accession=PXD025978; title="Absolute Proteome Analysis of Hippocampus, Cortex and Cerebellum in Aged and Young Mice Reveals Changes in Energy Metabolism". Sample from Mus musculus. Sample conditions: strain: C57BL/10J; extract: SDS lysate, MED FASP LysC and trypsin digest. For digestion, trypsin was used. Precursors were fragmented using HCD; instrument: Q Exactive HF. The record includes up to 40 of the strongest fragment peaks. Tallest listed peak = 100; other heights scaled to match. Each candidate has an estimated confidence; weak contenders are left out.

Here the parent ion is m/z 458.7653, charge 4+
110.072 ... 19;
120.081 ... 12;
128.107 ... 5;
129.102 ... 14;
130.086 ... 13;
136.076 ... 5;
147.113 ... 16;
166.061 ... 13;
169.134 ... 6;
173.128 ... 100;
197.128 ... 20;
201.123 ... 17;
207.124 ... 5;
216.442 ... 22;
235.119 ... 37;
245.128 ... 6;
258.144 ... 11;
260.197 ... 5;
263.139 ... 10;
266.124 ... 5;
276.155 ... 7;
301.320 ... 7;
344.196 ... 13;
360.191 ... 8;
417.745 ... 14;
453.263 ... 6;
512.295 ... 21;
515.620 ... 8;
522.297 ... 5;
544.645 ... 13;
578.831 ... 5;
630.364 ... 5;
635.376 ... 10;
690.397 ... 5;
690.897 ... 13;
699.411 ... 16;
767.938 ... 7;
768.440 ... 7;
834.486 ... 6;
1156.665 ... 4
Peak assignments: 147.113 y1 +K; 276.155 y2 +E; 522.297 y8^2; 1156.665 y9 +L; 635.376 y10^2 +L; 699.411 y11^2 +Q; 767.938 y12^2 +H; 512.295 y12^3; 544.645 y13^3 +P; 201.123 b2 +SL; 129.102 y1-H2O; 130.086 y1-NH3; 258.144 y2-H2O; 690.397 y11-H2O^2; 690.897 y11-NH3^2; 173.128 a2; 207.124 int. PH-CO; 235.119 int. PH; 266.124 int. HQ; 110.072 Imm-H; 768.440 y12^2+i
Proposed peptide: SLPHQLLLQRLQEEK (0.99)
Modified residues: none | Calculated mass: 1831.0316 Da | Share of listed intensity explained: 66% | Protein match: SH3 and multiple ankyrin repeat domains protein 3 (Shank3, Q4ACU6) | Residues: 394-408 | Precursor neutral mass: 1831.032 Da | Residues the ladder does not order: S1-L2, L8-E13